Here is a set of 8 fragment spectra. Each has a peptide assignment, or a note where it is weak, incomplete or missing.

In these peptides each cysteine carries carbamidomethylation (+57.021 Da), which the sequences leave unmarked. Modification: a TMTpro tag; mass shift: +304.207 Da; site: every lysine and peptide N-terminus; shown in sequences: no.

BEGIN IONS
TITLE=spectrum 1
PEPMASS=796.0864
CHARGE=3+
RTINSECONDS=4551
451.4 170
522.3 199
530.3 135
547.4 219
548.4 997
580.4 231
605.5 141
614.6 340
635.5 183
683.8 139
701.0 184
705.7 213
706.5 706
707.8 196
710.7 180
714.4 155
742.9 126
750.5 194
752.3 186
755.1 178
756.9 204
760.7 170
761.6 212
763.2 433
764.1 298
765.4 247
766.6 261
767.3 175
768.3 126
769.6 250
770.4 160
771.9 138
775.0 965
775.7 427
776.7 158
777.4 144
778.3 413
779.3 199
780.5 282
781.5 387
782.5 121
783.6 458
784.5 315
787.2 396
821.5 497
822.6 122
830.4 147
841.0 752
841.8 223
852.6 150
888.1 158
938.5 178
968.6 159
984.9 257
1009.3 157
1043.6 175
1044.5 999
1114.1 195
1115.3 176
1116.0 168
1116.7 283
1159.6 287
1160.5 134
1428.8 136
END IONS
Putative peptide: IHEGCEEPATHN(+0.98)ALAK
Probability correct: 0.99
Alternative assignments: none
Modified residues: deamidation on N12; Chemical formula: C90[13C]14H166N24[15N]4O33S; Protein: Clathrin heavy chain 1 (CLTC, Q00610); Species: Homo sapiens; Neutral mass: 2385.237 Da
Labelled peaks:
b12++ 841.0
y4+ 706.5
y5+ 821.5
b11++ 783.6
y9++ 614.6
b7+ 1159.6
y15++ 984.9
b7++ 580.4
y2+ 522.3
y3+ 635.5
y1+ or b5++ 451.4
b15++ 968.6
b10+ 1428.8
b7+ isotope 1160.5
y5+ isotope 822.6

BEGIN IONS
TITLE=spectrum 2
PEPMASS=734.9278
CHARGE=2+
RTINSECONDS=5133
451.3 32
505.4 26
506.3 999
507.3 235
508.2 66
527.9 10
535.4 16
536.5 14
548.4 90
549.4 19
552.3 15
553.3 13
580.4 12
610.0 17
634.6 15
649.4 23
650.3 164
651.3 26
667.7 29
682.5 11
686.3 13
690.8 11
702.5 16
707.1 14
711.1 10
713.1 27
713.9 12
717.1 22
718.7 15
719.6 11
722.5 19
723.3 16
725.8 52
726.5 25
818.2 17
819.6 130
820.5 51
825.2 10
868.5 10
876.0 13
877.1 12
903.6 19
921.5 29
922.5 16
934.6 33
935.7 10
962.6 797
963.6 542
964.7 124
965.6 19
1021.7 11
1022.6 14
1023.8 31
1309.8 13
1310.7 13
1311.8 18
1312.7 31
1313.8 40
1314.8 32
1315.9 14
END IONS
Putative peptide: TEN(+0.98)GLTPK
Probability correct: 0.98
Alternative assignments: none
Modified residues: deamidation on N3; Chemical formula: C52[13C]14H111N11[15N]4O21; Protein: Cyclic AMP-dependent transcription factor ATF-6 alpha (ATF6, P18850); Species: Homo sapiens; Neutral mass: 1467.841 Da
Labelled peaks:
b3+ 650.3
y5+ 819.6
y2+ 548.4
y6+ 934.6
y1+ 451.3
b6+ 921.5
b3+ isotope 651.3
y3+ 649.4
y2+ isotope 549.4
b6+ isotope 922.5
y6+ isotope 935.7

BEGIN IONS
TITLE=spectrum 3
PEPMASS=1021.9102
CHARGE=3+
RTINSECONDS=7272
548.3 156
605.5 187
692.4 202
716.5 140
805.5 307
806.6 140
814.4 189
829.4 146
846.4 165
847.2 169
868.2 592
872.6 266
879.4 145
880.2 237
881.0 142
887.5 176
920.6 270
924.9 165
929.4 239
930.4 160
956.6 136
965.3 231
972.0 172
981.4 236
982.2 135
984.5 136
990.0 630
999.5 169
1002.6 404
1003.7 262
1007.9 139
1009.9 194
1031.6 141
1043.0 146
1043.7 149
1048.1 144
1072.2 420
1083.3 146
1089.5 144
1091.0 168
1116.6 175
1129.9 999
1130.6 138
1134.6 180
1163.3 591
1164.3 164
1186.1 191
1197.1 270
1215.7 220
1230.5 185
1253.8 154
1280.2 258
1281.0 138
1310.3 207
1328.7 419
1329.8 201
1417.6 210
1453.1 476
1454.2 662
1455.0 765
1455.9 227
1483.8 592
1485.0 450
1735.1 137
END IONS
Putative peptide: AEGPEVDVNLPKADVDISGPK with an M+1 precursor
Probability correct: 0.80
Alternative assignments: none of these (0.20)
Neutral mass: 3062.709 Da (M+1 peak)
Labelled peaks:
b16++ 1129.9
y11++ 868.2
b15++ 1072.2
b10+ 1328.7
b7+ 1002.6
y5+ 805.5
y6+ 920.6
b7+ isotope 1003.7
b12++ 929.4
b13++ 965.3
b9+ 1215.7
y4+ 692.4
b10+ isotope 1329.8
b17++ 1186.1
y3+ 605.5
y8+ 1134.6
b6+ 887.5
y8-H2O+ 1116.6
y12++ 924.9
y2+ 548.3
y14++ 1031.6
y5+ isotope 806.6
y11+ 1735.1
b7-H2O+ 984.5

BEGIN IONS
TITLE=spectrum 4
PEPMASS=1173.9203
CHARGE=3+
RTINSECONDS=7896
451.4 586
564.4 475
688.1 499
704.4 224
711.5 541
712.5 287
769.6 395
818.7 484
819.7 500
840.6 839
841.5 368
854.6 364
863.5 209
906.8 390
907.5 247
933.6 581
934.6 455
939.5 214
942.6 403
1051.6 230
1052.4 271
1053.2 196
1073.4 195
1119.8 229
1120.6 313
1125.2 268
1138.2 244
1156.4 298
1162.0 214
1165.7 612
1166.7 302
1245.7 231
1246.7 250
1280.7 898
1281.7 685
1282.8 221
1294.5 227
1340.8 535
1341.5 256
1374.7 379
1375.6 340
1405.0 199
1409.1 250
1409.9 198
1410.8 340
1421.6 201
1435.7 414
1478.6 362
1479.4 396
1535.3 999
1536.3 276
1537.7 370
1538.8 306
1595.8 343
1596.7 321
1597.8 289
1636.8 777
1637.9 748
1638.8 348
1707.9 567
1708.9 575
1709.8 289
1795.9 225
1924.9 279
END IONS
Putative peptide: NLTANDPSQ(+0.98)EYVASEGEEDPEVEFLK
Probability correct: 0.50
Alternative assignments: NLTAN(+0.98)DPSQEYVASEGEEDPEVEFLK (0.25); none of these (0.25)
Positional isomers that this scan does not fully resolve.
Neutral mass: 3518.739 Da
Labelled peaks, taking the likeliest candidate:
b25++ 1535.3
y8+ 1280.7
y4+ 840.6
y8+ isotope 1281.7
y7+ 1165.7
y1+ 451.4
b6+ 933.6
y3+ 711.5
b22++ 1340.8
y2+ 564.4
y13++ 906.8
y4+ isotope 841.5
b24++ 1478.6
y11+ 1595.8
y11+ isotope 1596.7
b18++ 1120.6
y7+ isotope 1166.7
y3+ isotope 712.5
b15+ 1924.9
y22++ 1409.1
b9+ 1246.7
y19++ 1245.7
y6-NH3+ 1051.6
y20++ 1294.5
b14+ 1795.9
b4+ 704.4
y5+ 939.5
b23++ 1405.0
y16++ 1073.4

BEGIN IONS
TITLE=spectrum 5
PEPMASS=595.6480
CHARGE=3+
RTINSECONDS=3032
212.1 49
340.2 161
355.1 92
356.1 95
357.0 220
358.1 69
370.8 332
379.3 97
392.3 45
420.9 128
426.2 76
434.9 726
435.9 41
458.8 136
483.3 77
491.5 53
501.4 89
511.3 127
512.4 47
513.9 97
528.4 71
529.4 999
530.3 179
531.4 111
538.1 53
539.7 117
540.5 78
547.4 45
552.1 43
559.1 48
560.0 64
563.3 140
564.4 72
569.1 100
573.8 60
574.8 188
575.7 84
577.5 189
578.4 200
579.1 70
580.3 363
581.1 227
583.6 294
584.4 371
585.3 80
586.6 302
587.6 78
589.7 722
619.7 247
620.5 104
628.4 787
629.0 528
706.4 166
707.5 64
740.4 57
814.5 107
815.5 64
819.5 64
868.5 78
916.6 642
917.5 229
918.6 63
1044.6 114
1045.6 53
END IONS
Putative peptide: SHPNQPLSQTQSR with an M+1 precursor
Probability correct: 0.90
Alternative assignments: none
Modified residues: only the fixed ones; Chemical formula: C68[13C]7H123N23[15N]2O25; Protein: Tetratricopeptide repeat protein 31 (TTC31, Q49AM3); Species: Homo sapiens; Neutral mass: 1783.922 Da (M+1 peak)
Labelled peaks:
b2+ 529.4
y11++ 628.4
b5++ 434.9
p-H2O+++ 589.7
y8+ 916.6
b4++ 370.8
b8++ 583.6
y8+ isotope 917.5
b2+ isotope 530.3
y6+ 706.4
y8++ 458.8
b2-H2O+ 511.3
b7++ 539.7
y9+ 1044.6
y9-H2O++ 513.9
a2+ 501.4
b5+ 868.5
b6++ 483.3
y7+ 819.5
y6+ isotope 707.5
b4+ 740.4
y9+ isotope 1045.6
y4+ 491.5
b2-H2O+ isotope 512.4
b1+ 392.3

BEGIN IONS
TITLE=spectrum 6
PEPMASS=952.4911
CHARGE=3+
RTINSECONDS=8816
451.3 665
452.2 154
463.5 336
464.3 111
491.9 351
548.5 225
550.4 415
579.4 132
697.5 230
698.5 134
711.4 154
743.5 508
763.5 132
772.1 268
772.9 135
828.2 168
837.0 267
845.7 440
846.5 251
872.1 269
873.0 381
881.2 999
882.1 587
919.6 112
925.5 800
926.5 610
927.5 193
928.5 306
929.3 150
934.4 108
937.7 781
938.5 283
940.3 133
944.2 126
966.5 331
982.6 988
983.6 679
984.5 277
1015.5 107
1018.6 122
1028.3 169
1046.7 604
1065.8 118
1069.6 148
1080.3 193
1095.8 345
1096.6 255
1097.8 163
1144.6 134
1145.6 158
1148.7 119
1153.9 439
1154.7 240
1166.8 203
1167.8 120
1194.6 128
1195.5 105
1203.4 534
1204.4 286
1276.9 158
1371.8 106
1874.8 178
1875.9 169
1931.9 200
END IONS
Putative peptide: FCVSDTEN(+0.98)NLGFALGPMFVK
Probability correct: 0.35
Alternative assignments: FCVSDTENN(+0.98)LGFALGPMFVK (0.25); none of these (0.40)
Positional isomers that this scan does not fully resolve.
Neutral mass: 2854.451 Da
Labelled peaks, taking the likeliest candidate:
b13++ 881.2
y6+ 982.6
y5+ 925.5
b14++ 937.7
y6+ isotope 983.6
y1+ 451.3
b19++ 1203.4
b10++ 743.5
b12++ 845.7
b18++ 1153.9
y2+ 550.4
y6++ 491.9
y7+ 1095.8
y5++ 463.5
b14-H2O++ 928.5
b13-H2O++ 872.1
b11++ 772.1
y7+ isotope 1096.6
y3+ 697.5
y7++ 548.5
y8+ 1166.8
b17++ 1080.3
b3+ 711.4
b18-H2O++ 1144.6
y3+ isotope 698.5
y8+ isotope 1167.8
y8-H2O+ 1148.7

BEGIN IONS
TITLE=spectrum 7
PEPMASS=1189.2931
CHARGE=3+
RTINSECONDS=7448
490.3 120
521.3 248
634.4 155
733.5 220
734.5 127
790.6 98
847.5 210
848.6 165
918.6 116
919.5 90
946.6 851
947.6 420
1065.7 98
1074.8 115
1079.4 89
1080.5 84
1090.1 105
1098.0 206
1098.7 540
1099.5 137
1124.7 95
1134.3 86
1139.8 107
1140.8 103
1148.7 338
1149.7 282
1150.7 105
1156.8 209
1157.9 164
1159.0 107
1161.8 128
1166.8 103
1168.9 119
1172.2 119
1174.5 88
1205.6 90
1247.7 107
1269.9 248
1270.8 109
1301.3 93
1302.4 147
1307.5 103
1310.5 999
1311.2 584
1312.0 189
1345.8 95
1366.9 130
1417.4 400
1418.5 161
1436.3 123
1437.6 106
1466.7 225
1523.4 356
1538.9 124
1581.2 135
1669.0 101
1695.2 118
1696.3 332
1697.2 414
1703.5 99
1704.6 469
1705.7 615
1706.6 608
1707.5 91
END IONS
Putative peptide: TDIVGGVPIITPTQ(+0.98)KEEVNECGESIDR
Probability correct: 0.75
Alternative assignments: TDIVGGVPIITPTQKEEVN(+0.98)ECGESIDR (0.20)
Positional isomers that this scan does not fully resolve.
Protein: Pleckstrin homology domain-containing family A member 1 (PLEKHA1, Q9HB21); Species: Homo sapiens; Neutral mass: 3564.857 Da
Labelled peaks, taking the likeliest candidate:
y20++ 1310.5
b7+ 946.6
y16++ 1098.7
b7+ isotope 947.6
y23++ 1417.4
y25++ 1523.4
b26++ 1696.3
b2+ 521.3
b10+ 1269.9
y24++ 1466.7
b4+ 733.5
b6+ 847.5
b9+ 1156.8
b9+ isotope 1157.9
b3+ 634.4
y26++ 1581.2
b4+ isotope 734.5
b23++ 1538.9
y4+ 490.3
a7+ 918.6
b10+ isotope 1270.8
y11+ 1307.5
b5+ 790.6
b15++ 1065.7
b19++ 1301.3
y18++ 1205.6
y9+ 1079.4

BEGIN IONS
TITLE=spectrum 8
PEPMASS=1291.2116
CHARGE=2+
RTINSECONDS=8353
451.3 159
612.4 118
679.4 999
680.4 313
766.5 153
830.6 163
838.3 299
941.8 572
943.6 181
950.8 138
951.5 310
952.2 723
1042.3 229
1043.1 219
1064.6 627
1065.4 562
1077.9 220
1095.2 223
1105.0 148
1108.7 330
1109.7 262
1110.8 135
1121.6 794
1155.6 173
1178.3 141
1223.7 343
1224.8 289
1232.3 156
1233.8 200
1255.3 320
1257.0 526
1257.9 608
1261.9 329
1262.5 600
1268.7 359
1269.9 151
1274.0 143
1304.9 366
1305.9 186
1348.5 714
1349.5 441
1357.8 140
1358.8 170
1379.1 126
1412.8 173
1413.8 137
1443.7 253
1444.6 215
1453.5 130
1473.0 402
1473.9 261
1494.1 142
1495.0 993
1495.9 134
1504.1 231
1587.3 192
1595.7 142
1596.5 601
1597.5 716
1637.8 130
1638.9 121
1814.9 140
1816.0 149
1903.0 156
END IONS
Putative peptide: LQGINLGLEDDGVADESVK with an M+1 precursor
Probability correct: 0.85
Alternative assignments: none of these (0.15)
Modified residues: only the fixed ones; Chemical formula: C99[13C]14H188N24[15N]4O39; Protein: Centrosomal protein of 97 kDa (CEP97, Q8IW35); Species: Homo sapiens; Neutral mass: 2580.409 Da (M+1 peak)
Labelled peaks:
b11+ 1473.0
y9+ 1223.7
y8+ 1108.7
y8+ isotope 1109.7
b11+ isotope 1473.9
b6+ 943.6
b5+ 830.6
y1+ 451.3
y4+ 766.5
b15+ isotope 1816.0
b15+ 1814.9
b10+ 1357.8
y13+ 1637.8
y13+ isotope 1638.9
y9++ 612.4

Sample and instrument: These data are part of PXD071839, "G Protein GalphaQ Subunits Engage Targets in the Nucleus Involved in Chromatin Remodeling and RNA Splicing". Species of origin: Homo sapiens. Peptides were generated by digestion with trypsin. Spectra were acquired by CID fragmentation; the instrument was Orbitrap Fusion. MS2 resolution: low (0.5 m/z tolerance).